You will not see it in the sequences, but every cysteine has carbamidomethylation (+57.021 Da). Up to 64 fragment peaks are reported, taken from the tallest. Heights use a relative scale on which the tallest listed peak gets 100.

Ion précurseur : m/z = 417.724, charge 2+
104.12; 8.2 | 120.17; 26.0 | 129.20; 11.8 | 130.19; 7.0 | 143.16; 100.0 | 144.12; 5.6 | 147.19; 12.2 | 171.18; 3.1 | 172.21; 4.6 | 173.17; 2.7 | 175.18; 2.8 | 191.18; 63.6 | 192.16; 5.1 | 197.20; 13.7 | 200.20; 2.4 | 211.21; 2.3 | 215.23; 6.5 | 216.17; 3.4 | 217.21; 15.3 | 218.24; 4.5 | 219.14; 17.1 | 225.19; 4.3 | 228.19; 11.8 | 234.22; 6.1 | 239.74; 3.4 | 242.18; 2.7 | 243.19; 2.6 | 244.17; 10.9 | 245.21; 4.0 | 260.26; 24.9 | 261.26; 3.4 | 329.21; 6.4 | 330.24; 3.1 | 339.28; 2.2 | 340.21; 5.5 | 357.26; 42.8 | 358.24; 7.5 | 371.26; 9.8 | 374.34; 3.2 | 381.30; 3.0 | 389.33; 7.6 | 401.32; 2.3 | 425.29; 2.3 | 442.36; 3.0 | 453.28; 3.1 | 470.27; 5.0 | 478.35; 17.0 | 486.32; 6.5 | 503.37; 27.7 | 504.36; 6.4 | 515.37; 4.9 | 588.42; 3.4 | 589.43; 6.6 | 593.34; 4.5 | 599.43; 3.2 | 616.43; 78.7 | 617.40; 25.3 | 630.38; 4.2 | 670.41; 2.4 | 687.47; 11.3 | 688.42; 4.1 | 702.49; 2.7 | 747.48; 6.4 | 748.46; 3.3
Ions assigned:
147.19	y1
260.26	y2
389.33	y3
503.37	y4
616.43	y5
747.48	y6
219.14	b2
688.42	b6
129.20	y1-H2O
371.26	y3-H2O
486.32	y4-NH3
599.43	y5-NH3
670.41	b6-H2O
191.18	a2
104.12	Imm-M
504.36	y4 13C
617.40	y5 13C
748.46	y6 13C
Shortlist:
- SMLNELK (very high)
Theoretical neutral mass: 833.4317 Da | Intensity explained: 44% | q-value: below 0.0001 | Protein: 3-hydroxypropionate--CoA ligase [ADP-forming] (Nmar_1309, A9A2G6) | Position in protein: 163-169 | Organism: Nitrosopumilus maritimus | Precursor neutral mass: 833.433 Da | Order taken from the database: none

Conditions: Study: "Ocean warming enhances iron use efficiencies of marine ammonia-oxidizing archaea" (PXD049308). The sample analysed here came from Nitrosopumilus maritimus SCM1. Sample conditions: strain: SCM1; material: whole cells; medium: trace metal clean medium with 1 mM ammonia. Digestion was done with trypsin. Run on Orbitrap Fusion. Expect fragment mass errors of up to 0.5 m/z.